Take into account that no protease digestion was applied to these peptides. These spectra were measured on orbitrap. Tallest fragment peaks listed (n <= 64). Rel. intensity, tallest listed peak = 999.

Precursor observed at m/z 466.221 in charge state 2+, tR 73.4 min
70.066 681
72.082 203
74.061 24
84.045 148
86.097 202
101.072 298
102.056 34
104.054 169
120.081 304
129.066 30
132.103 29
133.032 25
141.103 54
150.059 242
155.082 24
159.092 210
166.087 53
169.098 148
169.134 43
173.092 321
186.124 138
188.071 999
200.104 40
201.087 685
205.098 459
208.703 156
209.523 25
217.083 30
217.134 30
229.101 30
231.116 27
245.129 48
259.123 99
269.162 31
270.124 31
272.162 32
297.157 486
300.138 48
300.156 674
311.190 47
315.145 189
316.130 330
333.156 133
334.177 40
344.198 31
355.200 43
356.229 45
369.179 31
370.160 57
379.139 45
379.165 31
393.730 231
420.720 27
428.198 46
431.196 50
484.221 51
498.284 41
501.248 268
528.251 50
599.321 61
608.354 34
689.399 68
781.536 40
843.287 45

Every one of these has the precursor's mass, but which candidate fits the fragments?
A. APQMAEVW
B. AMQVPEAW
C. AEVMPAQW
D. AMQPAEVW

C (AEVMPAQW). Matched b and y ions per candidate: 4 for A, 1 for B, 7 for C and 2 for D.

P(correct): 0.99
Assignments:
70.066  immonium P
72.082  immonium V
84.045  immonium E-H2O
101.072  immonium Q
102.056  immonium E
104.054  immonium M
141.103  int. PA-CO
159.092  immonium W
169.098  int. PA
173.092  a2
200.104  int. AQ
201.087  b2
205.098  y1
229.101  int. MP
231.116  int. VM
272.162  a3
297.157  int. PAQ
300.138  int. MPA
300.156  b3
315.145  y2-H2O
316.130  y2-NH3
333.156  y2
428.198  int. MPAQ
431.196  b4
484.221  y4-NH3
501.248  y4
528.251  b5